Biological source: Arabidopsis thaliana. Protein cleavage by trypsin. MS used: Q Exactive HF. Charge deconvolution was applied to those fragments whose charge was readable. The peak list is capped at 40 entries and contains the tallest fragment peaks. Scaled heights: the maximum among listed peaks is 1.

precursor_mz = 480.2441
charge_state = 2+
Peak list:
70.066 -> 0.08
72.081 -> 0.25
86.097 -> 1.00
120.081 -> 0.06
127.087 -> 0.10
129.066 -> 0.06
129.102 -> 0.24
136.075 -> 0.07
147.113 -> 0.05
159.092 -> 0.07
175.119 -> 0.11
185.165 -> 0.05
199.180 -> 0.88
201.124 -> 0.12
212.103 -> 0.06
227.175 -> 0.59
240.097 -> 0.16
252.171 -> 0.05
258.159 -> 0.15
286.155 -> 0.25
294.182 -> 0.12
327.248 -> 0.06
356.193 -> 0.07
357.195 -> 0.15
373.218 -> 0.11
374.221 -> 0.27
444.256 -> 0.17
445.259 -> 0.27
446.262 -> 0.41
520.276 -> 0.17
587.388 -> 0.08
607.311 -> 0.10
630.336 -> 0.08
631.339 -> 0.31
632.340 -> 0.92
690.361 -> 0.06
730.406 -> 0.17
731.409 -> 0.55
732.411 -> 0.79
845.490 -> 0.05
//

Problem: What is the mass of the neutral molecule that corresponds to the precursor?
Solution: The value is 958.474 Da, the product of (m/z − 1.00728) and 2.

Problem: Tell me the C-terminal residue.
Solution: The residue is lysine (K).

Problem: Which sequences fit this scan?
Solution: (pyro)-QQLSPEFK (99%)

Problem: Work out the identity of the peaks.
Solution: 70.066: imm(P); 86.097: imm(L/I); 120.081: imm(F); 129.102: y1-H2O; 147.113: y1; 212.103: a2; 240.097: b2; 294.182: y2; 520.276: y4; 607.311: y5

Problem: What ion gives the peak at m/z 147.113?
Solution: What appears at m/z 147.113 is y1, namely the last residue (K), charge 1+.

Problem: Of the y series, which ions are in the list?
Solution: y1, y2, y4 and y5.